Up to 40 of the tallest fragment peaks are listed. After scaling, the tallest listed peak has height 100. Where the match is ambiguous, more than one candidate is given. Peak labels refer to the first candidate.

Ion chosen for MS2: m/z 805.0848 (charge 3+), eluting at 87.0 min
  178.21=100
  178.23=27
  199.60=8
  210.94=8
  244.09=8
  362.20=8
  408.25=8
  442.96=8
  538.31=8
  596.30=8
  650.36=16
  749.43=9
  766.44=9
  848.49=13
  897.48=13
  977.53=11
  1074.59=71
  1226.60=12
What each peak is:
mz,ion
650.36,y5
749.43,y6
848.49,y7
977.53,y8
1074.59,y9
Plausible peptides:
* VK[+114.0429]SISMTTFTEPEVVFLQSR, probability 0.90
Modified residues: a diglycine remnant of ubiquitin on K2
Formula: C107H173N27O34S
Bond coverage: 5 of 19
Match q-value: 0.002
Protein's organism: Homo sapiens
Neutral mass: 2412.233 Da
Residues the ladder does not order: V1-E11, F16-R20

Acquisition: Sample species: Homo sapiens. Conditions of this sample: strain: HEK293T; material: cells; genotype: mysterin RING finger mutant (H4014N) overexpression; extract: K-ε-GG ubiquitin remnant peptide enrichment. Digestion protease: trypsin. Instrument: Orbitrap Fusion Lumos; fragmentation: HCD.